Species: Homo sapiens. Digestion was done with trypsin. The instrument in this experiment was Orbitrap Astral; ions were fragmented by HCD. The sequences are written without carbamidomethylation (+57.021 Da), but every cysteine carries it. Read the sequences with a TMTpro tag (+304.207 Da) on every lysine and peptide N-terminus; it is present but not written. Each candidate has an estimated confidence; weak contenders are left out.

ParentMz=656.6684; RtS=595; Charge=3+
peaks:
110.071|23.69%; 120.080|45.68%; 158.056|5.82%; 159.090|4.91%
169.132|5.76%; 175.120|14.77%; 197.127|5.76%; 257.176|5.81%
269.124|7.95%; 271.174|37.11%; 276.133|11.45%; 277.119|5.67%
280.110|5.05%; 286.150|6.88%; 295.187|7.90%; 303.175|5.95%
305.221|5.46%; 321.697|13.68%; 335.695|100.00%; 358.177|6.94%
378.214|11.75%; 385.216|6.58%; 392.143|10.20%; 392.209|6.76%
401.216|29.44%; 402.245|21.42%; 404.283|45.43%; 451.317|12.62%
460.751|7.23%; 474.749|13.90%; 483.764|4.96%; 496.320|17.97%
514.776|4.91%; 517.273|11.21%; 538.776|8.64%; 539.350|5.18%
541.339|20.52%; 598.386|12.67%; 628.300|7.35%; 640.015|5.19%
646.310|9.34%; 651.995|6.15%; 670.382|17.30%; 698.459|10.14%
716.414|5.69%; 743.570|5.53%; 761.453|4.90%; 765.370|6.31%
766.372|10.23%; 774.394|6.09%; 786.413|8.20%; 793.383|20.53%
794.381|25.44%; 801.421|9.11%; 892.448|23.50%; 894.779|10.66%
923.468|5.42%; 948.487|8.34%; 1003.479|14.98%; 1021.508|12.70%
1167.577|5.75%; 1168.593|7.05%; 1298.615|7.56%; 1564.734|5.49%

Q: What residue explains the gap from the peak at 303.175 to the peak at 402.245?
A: gap=99.070; residue=valine (V); residue mass=99.068

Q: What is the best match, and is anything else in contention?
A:
1. VHEMFQVFEDVQR [99%]

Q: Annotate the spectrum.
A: y1 at 175.120, y2 at 303.175, y3 at 402.245, y4 at 517.273, y5 at 646.310, y6 at 793.383, y7 at 892.448, y9 at 1167.577, y10 at 1298.615, b1 at 404.283, b2 at 541.339, b2(2+) at 271.174, b3 at 670.382, b3(2+) at 335.695, b4 at 801.421, b4(2+) at 401.216, b5 at 948.487, b5(2+) at 474.749, b6(2+) at 538.776, y2-NH3 at 286.150, y3-NH3 at 385.216, y5-H2O at 628.300, y8-NH3 at 1003.479, b4-H2O(2+) at 392.209, internal-FQ at 276.133, internal-FE at 277.119, internal-FED at 392.143, H immonium at 110.071, F immonium at 120.080